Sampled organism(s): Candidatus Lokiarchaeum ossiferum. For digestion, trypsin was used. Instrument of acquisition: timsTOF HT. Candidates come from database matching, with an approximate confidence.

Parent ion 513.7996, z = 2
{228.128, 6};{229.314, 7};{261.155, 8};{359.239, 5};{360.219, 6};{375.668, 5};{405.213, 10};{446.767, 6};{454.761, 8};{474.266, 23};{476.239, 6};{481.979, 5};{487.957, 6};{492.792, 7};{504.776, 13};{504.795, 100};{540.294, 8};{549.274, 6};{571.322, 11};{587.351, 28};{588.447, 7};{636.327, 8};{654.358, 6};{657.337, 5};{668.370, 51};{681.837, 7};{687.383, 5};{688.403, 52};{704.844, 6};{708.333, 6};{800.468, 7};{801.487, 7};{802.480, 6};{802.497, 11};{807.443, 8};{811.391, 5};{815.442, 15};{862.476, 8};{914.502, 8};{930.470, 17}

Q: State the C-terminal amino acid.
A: K (lysine).

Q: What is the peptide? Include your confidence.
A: QPITINVGGK
Estimated confidence: confident

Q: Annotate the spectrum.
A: y3+ 261.155; y4+ 360.219; y5+ 474.266; y6+ 587.351; y7+ 688.403; y8+ 801.487; b9-H2O+ 862.476; precursor-H2O++ 504.795

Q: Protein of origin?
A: GTP-binding protein (NEF87_000412, A0ABY6HML5), residues 58 to 67.

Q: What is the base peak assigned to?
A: Ion precursor-H2O++ is the peak at m/z 504.795: the whole peptide after loss of water.